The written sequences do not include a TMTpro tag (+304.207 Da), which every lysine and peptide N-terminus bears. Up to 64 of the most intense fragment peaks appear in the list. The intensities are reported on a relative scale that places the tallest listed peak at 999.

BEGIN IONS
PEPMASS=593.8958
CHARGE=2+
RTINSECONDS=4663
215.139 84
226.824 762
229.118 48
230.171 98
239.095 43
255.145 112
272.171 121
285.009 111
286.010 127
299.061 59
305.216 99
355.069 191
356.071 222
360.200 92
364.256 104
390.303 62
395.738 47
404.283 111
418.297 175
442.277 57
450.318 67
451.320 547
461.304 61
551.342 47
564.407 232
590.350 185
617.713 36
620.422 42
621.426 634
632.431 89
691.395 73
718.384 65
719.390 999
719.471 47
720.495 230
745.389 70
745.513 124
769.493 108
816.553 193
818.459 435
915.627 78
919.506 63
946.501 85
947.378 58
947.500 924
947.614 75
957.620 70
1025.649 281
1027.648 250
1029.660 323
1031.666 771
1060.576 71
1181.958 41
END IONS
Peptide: LITIAVPR, 0.90
PTMs: only the fixed ones; Elemental formula: C49[13C]7H100N12[15N]2O13; Matched intensity: 12%; Backbone bonds with an ion: 5 of 7; Observed mass: 1185.777 Da; Order not shown by the fragments: I2-T3, P7-R8
Peak assignments: y2-NH3 = 255.145, y2 = 272.171, cleaved tag = 305.216, a1 = 390.303, b1 = 418.297, y4 = 442.277, b3 = 632.431, b4 = 745.513, y7 = 769.493, b5 = 816.553, b6 = 915.627
Likely interfering peptide: VGEEVEIVGIK, charge 3, m/z 594.03; its peaks: y1 = 451.320, b2 = 461.304, y2 = 564.407, b3 = 590.350, y3 = 621.426, b4 = 719.390, y4 = 720.495, b5 = 818.459, b6 = 947.500, b7 = 1060.576

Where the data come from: Proteins were subjected to digestion with trypsin. For these measurements the instrument was Orbitrap Fusion Lumos.